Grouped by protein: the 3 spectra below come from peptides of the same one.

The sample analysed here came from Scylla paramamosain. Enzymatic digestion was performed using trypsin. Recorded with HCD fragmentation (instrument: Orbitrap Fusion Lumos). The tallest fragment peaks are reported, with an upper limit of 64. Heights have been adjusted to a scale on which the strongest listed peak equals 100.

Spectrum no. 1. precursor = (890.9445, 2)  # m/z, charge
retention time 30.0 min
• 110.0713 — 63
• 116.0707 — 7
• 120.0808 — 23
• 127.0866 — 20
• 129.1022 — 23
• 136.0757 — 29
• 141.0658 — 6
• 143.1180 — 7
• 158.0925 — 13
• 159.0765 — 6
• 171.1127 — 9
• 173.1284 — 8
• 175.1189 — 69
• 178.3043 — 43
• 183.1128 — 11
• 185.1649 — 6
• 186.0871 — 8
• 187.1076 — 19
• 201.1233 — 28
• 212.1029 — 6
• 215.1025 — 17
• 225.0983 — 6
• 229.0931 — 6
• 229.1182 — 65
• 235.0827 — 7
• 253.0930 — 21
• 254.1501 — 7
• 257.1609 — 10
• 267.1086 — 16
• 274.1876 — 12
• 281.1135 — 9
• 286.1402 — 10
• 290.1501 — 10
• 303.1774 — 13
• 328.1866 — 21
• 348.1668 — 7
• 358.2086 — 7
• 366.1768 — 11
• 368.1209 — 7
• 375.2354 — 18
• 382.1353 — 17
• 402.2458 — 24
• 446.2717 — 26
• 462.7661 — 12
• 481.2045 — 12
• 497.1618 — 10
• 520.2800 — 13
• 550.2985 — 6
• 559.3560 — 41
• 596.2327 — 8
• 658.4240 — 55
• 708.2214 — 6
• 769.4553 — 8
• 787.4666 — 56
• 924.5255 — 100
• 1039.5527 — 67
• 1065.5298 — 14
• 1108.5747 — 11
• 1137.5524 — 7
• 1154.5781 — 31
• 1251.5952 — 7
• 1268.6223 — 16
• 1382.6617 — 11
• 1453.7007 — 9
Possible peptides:
1) IDVANNN[Deamidated]DHEVLATVR, confident, 99%
Annotated peaks: 110.0713 H immonium; 143.1180 int. VA-CO; 158.0925 y1-NH3; 171.1127 int. VA; 175.1189 y1; 186.0871 int. AN; 187.1076 int. DV-CO; 201.1233 a2; 215.1025 int. DV; 225.0983 int. DH-CO; 229.0931 int. NN; 229.1182 b2; 253.0930 int. DH; 257.1609 y2-NH3; 267.1086 int. HE; 274.1876 y2; 286.1402 int. DVA; 328.1866 b3; 348.1668 int. HEV-H2O; 358.2086 y3-NH3; 366.1768 int. HEV; 368.1209 int. N[Deamidated]DH; 375.2354 y3; 382.1353 int. DHE; 446.2717 y4; 462.7661 y8²⁺; 481.2045 int. DHEV; 497.1618 int. N[Deamidated]DHE; 520.2800 y9²⁺; 559.3560 y5; 658.4240 y6; 769.4553 y7-H2O; 787.4666 y7; 924.5255 y8; 1039.5527 y9; 1137.5524 y10-NH3; 1154.5781 y10; 1251.5952 y11-NH3; 1268.6223 y11; 1382.6617 y12; 1453.7007 y13

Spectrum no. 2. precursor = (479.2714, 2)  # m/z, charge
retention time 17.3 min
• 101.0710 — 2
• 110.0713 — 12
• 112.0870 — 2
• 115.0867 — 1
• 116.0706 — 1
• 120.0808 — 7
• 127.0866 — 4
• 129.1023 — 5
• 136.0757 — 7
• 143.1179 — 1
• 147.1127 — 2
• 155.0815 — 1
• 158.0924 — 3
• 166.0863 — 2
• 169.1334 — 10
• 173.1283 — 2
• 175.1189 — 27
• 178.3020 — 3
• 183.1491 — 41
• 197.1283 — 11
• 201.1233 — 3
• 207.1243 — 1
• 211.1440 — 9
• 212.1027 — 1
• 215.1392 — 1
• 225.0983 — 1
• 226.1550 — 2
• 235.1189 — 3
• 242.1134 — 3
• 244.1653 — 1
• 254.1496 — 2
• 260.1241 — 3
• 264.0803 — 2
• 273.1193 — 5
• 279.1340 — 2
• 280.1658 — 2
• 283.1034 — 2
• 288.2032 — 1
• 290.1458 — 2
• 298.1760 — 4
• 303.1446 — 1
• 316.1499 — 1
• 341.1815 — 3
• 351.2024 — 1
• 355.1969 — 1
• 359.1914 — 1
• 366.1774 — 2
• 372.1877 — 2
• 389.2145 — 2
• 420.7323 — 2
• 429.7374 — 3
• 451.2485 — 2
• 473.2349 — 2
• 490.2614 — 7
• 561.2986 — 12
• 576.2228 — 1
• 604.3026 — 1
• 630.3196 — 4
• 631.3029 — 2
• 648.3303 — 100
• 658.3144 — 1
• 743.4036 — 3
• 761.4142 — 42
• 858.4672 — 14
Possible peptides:
1) VPISATVDR, confident, 99%
Annotated peaks: 112.0870 R-NH3 immonium; 158.0924 y1-NH3; 169.1334 a2; 173.1283 int. IS-CO; 175.1189 y1; 183.1491 int. PI-CO; 197.1283 b2; 201.1233 int. IS; 211.1440 int. PI; 242.1134 int. SAT-H2O; 260.1241 int. SAT; 273.1193 y2-NH3; 280.1658 int. PIS-H2O; 290.1458 y2; 298.1760 int. PIS; 316.1499 int. TVD; 359.1914 int. SATV; 372.1877 y3-NH3; 389.2145 y3; 420.7323 y8-H2O²⁺; 429.7374 y8²⁺; 473.2349 y4-NH3; 490.2614 y4; 561.2986 y5; 630.3196 y6-H2O; 631.3029 y6-NH3; 648.3303 y6; 743.4036 y7-H2O; 761.4142 y7; 858.4672 y8

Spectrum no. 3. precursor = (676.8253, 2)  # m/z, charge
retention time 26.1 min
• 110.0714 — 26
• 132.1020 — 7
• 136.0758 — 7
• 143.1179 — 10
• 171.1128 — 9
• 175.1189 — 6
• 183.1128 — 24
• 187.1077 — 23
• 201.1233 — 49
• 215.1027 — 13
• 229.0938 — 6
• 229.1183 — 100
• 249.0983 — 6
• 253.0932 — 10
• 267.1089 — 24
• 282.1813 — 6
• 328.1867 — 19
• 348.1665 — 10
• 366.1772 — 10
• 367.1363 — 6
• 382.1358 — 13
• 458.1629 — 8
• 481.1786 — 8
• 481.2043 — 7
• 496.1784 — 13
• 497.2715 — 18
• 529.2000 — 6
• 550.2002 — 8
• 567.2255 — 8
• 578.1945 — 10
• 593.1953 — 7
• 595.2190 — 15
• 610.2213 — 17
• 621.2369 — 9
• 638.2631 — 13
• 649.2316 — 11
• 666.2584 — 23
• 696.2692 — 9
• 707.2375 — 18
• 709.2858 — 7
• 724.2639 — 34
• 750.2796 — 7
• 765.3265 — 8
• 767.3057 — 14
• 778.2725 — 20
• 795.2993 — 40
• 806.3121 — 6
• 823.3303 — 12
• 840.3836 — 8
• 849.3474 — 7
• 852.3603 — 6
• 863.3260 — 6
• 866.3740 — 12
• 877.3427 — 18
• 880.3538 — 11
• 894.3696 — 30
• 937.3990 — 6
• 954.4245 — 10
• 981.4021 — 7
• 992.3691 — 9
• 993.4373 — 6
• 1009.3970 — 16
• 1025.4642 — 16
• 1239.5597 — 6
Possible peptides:
1) IDVANNNDHEVL, confident, 99%
Annotated peaks: 110.0714 H immonium; 132.1020 y1; 201.1233 a2; 229.1183 b2; 328.1867 b3; 348.1665 int. HEV-H2O; 366.1772 int. HEV; 367.1363 int. NDH; 382.1358 int. DHE; 458.1629 int. NNND; 481.1786 int. NNDH; 481.2043 int. DHEV; 496.1784 int. NDHE; 497.2715 y4; 840.3836 y7; 937.3990 y8-NH3; 954.4245 y8; 993.4373 b9; 1025.4642 y9; 1239.5597 y11

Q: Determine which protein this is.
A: Hemocyanin subunit 2 (A0A0U1ZZD3).

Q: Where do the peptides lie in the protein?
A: VPISATVDR (363-371), IDVANNNDHEVL (381-392), IDVANNNDHEVLATVR (381-396).

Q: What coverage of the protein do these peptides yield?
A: Sequence coverage: 25/570 residues, 4%.